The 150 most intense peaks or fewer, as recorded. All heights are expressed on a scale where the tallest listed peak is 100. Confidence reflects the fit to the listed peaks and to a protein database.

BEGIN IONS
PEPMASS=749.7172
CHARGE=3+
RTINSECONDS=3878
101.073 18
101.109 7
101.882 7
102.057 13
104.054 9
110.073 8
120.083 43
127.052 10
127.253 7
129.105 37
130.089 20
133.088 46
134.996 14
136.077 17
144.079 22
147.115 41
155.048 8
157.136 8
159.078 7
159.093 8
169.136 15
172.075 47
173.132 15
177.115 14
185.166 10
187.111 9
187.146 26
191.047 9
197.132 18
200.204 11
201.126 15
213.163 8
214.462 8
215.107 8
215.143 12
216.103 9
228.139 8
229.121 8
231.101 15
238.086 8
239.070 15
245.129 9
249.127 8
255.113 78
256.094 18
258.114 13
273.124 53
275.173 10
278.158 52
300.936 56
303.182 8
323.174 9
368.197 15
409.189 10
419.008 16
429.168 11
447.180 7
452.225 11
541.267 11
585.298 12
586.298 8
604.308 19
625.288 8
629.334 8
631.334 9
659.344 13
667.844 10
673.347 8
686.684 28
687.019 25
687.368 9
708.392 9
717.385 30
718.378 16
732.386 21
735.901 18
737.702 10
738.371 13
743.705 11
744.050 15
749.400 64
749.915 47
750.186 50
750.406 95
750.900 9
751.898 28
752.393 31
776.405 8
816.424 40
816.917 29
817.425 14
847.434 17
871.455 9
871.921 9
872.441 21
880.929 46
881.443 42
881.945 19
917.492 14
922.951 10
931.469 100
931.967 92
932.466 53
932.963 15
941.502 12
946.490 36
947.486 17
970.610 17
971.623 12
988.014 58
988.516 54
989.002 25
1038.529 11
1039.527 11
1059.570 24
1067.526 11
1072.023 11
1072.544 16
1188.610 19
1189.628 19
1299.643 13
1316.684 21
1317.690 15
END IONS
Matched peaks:
101.07 Q immonium
101.11 K immonium
102.06 E immonium
104.05 M immonium
110.07 H immonium
120.08 F immonium
129.11 y1-H2O
130.09 y1-NH3
144.08 a2
147.12 y1
155.05 b2-NH3
159.08 int GT
172.08 b2
185.17 int IV-CO
187.11 int SV
187.15 int TL-CO
197.13 int TL-H2O
213.16 int IV
215.11 int VD
215.14 int TL
228.14 int VQ
231.10 int TE
245.13 a3
255.11 b3-H2O
256.09 b3-NH3
258.11 int QE
273.12 b3
278.16 y2
368.20 b4-H2O
409.19 int VDH[Carbamidomethyl]
447.18 int TEES
708.39 y11++
732.39 y5
743.71 precursor-H2O+++
744.05 precursor-NH3+++
751.90 y12++
752.39 y12++ 13C
816.42 y13++
847.43 y6
871.92 y14-H2O++
872.44 y14-NH3++
880.93 y14++
922.95 y15-NH3++
931.47 y15++
931.97 y15++ 13C
932.47 y15++ 13C2
932.96 y15++ 13C3
946.49 y7
947.49 y7 13C
988.01 y16++
988.52 y16++ 13C
1038.53 y17++
1059.57 y8
1188.61 y9
1299.64 y10-NH3
1316.68 y10
1317.69 y10 13C
First choice: NGTLTEESVQEIVDH[Carbamidomethyl]FIMK, 0.70

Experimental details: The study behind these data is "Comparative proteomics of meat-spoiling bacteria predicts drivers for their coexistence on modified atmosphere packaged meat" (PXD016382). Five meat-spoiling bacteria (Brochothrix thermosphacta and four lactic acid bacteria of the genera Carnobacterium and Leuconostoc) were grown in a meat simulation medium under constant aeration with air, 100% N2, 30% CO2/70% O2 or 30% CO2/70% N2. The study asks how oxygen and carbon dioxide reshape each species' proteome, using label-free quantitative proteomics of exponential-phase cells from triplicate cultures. The sample was digested using trypsin. Spectra were acquired by HCD fragmentation; the instrument was Q Exactive HF-X.